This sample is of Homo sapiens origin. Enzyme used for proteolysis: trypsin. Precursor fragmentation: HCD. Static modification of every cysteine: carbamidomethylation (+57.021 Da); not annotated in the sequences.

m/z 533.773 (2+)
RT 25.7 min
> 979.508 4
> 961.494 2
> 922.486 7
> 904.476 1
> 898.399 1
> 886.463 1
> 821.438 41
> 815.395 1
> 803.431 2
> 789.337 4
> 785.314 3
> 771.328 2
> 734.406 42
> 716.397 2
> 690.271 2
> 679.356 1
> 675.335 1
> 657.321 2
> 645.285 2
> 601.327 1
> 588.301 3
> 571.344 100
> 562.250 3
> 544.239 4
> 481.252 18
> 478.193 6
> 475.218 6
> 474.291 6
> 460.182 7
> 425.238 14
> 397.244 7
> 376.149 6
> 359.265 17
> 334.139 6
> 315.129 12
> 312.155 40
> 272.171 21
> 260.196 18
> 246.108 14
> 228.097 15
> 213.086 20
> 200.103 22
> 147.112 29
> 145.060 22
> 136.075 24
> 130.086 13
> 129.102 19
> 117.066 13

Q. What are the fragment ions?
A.
117.066,a2
129.102,y1-H2O
130.086,y1-NH3
145.060,b2
147.112,y1
228.097,b3-H2O
246.108,b3
481.252,y8-H2O++
821.438,y6
904.476,y7-H2O
922.486,y7
961.494,y8-H2O
979.508,y8

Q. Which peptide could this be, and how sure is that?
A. SGTKRVMCK, 95%